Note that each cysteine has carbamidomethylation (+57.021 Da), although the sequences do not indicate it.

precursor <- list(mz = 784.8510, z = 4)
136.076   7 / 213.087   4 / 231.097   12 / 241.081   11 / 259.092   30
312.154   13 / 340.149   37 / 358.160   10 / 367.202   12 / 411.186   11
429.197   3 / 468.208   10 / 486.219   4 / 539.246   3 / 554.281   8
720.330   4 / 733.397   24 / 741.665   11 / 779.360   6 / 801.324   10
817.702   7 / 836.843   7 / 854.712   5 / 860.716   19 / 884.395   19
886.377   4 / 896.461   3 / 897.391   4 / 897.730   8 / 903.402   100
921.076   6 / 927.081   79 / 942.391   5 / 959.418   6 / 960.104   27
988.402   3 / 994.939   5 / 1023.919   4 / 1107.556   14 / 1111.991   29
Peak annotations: 903.402 = y25^3, 927.081 = y26^3, 340.149 = b3-18, 259.092 = b2, 1111.991 = y20^2, 960.104 = y27^3, 733.397 = y6, 860.716 = y23^3, 884.395 = y24^3, 1107.556 = y9, 231.097 = a2, 367.202 = y6^2, 741.665 = y20^3, 241.081 = b2-18, 411.186 = b4-18, 468.208 = b5-18, 358.160 = b3, 801.324 = b8, 554.281 = y9^2, 817.702 = y22^3, 136.076 = immonium Y, 779.360 = y21^3, 959.418 = y17^2, 994.939 = y18^2, 486.219 = b5, 886.377 = b18^2, 720.330 = y27^4, 429.197 = b4, 896.461 = y7, 539.246 = b6-18
Suggested sequence: EEVAGAEDLPHAGGEDHGEEPNYPSVFQR - 0.99
Modified residues: none | Calculated monoisotopic mass: 3135.3806 Da | Explained intensity: 90%

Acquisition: Conditions of this sample: run type: standard. Frag. method: HCD. Sample: chemically synthesised peptides.